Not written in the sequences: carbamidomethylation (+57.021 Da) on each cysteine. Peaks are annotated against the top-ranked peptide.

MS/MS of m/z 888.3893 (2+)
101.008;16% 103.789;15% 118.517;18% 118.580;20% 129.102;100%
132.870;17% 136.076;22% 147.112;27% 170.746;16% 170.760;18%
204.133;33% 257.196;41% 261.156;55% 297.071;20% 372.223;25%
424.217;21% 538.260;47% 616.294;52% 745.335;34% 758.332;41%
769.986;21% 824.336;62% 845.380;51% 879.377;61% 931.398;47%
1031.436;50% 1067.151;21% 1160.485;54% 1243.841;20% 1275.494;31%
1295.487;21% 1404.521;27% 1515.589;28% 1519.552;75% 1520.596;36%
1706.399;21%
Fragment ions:
147.112,y1
204.133,y2
261.156,y3
424.217,y4
538.260,y6
758.332,y8
845.380,y9
1031.436,y11
1160.485,y12
1275.494,y13
1519.552,y15
824.336,y16^2
257.196,b2
372.223,b3
616.294,b5
745.335,b6
931.398,b8
129.102,y1-H2O
879.377,precursor-H2O^2
136.076,Y immonium
Leading candidate: KKDEDEGESGYGGYGGK
Estimated confidence: 99%
Formula: C74H110N20O31
Precursor error: -0.3 ppm
Matched intensity: 73%
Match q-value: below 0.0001
Measured neutral mass: 1774.764 Da

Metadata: Sample organism: Marchantia polymorpha. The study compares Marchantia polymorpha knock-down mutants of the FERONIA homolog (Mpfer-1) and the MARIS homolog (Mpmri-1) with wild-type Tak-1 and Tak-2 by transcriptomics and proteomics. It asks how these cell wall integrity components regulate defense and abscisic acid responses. Recorded for this sample: run type: fraction series; material: thallus with rhizoids; pooled conditions: Tak-1, Tak-2, Mpfer-1, Mpmri-1; extract: strong cation exchange fractionation; fraction: SCX fraction 8. Digestion enzyme: trypsin. Spectra from Q Exactive Plus, fragmentation method HCD.